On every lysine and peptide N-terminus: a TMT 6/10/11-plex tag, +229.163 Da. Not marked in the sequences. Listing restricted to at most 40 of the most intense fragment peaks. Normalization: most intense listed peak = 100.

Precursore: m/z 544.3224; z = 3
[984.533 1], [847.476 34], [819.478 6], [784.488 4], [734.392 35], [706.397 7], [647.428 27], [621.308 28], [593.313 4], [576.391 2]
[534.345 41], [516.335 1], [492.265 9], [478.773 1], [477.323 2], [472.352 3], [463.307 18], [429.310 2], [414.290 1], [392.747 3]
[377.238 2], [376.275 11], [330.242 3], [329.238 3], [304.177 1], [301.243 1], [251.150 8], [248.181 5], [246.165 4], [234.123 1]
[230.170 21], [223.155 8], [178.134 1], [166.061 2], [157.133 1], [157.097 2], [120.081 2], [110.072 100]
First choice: FDELLHLASK, 99%
Mods: only the fixed ones
Elemental formula: C70[13C]8H125N15[15N]2O20
Share of listed intensity explained: 92%
Bonds covered: 9 of 9
Source protein: 4'-phosphopantetheine phosphatase (PANK4, A0A3Q2ICT0)
Position in protein: 460-469
Precursor neutral mass: 1629.945 Da
Order taken from the database: none
Fragment assignments:
[984.533 1] = b6, [847.476 34] = b5, [819.478 6] = a5, [784.488 4] = y5, [734.392 35] = b4, [706.397 7] = a4, [647.428 27] = y4, [621.308 28] = b3, [593.313 4] = a3, [576.391 2] = n/a
[534.345 41] = y3, [516.335 1] = y3-H2O, [492.265 9] = b2, [478.773 1] = n/a, [477.323 2] = internal LLHL, [472.352 3] = n/a, [463.307 18] = y2, [429.310 2] = n/a, [414.290 1] = n/a, [392.747 3] = y5 2+
[377.238 2] = b1, [376.275 11] = y1, [330.242 3] = n/a, [329.238 3] = n/a, [304.177 1] = n/a, [301.243 1] = n/a, [251.150 8] = internal LH, [248.181 5] = n/a, [246.165 4] = n/a, [234.123 1] = n/a
[230.170 21] = tag ion, [223.155 8] = y2-H2O 2+, [178.134 1] = n/a, [166.061 2] = n/a, [157.133 1] = n/a, [157.097 2] = n/a, [120.081 2] = immonium F, [110.072 100] = immonium H

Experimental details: The origin of the sample is Equus caballus. Sample details: strain: Warmblood; material: gluteus medius muscle; mixed groups: myofibrillar myopathy and control horses in one TMT10 set; extract: RIPA buffer protein extract, tryptic peptides. The protease here was trypsin. Instrument for these spectra: Q Exactive HF.